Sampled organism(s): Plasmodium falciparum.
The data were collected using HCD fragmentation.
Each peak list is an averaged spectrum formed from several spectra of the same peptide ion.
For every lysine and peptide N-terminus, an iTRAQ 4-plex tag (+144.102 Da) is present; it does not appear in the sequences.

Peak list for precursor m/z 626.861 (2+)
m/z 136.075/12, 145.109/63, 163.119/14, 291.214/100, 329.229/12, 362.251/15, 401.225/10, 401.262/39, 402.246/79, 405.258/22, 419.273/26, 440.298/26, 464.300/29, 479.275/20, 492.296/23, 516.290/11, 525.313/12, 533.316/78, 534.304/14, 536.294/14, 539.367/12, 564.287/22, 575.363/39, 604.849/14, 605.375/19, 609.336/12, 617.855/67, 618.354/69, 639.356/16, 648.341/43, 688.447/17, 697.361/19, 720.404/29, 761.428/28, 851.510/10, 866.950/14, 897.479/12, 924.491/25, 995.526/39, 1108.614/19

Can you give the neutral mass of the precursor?
1251.707 Da, from (m/z − 1.00728) × 2.

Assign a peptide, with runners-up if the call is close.
LAYIDNQK
How sure: 0.99
Close rivals: nothing close

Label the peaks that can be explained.
136.075 -> immonium Y | 145.109 -> intact tag | 291.214 -> y1 | 329.229 -> b2 | 401.262 -> y2-H2O | 402.246 -> y2-NH3 | 419.273 -> y2 | 464.300 -> a3 | 492.296 -> b3 | 516.290 -> y3-NH3 | 533.316 -> y3 | 605.375 -> b4 | 617.855 -> p-H2O++ | 618.354 -> p-NH3++ | 648.341 -> y4 | 720.404 -> b5 | 761.428 -> y5 | 924.491 -> y6 | 995.526 -> y7

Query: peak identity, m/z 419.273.
The signal at m/z 419.273 is annotated y2: the last 2 residues (QK), charge 1+.